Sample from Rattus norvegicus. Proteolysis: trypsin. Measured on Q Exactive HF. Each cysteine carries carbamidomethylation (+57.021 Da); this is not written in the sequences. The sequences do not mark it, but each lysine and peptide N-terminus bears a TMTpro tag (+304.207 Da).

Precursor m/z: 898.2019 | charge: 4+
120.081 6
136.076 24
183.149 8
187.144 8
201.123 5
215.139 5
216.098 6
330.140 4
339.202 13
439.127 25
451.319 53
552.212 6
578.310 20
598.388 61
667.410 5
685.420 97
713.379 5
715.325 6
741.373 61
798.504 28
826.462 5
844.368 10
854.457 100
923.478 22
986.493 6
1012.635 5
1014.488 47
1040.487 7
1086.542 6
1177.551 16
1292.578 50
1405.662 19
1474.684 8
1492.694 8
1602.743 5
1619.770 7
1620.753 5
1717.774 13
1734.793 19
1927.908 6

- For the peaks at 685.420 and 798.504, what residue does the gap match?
  Observed difference: 113.084. Matching residue: leucine or isoleucine (L/I). Residue mass: 113.084.

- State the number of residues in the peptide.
  26 amino acid residues.

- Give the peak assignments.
  120.081 is imm(F); 136.076 is imm(Y); 187.144 is int(IT-CO); 201.123 is int(LS); 215.139 is int(IT); 216.098 is int(SQ); 330.140 is int(SQN); 339.202 is int(PIQ); 439.127 is int(CYD); 451.319 is y1; 552.212 is int(LCYD); 578.310 is b3; 598.388 is y2; 667.410 is y3-H2O; 685.420 is y3; 713.379 is a4; 741.373 is b4; 798.504 is y4; 826.462 is a5; 854.457 is b5; 986.493 is a6; 1012.635 is y6; 1014.488 is b6; 1177.551 is b7; 1292.578 is b8; 1405.662 is b9; 1474.684 is b10-H2O; 1492.694 is b10; 1602.743 is b11-H2O; 1620.753 is b11; 1717.774 is b12-NH3; 1734.793 is b12; 1927.908 is b14-NH3

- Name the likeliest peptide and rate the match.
  GSEYLCYDLSQNPIQSSSDEITLSFK
Match probability: 0.99

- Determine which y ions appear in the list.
  y1, y2, y3, y4 and y6.

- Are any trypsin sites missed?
  No.

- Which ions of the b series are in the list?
  b3, b4, b5, b6, b7, b8, b9, b10, b11 and b12.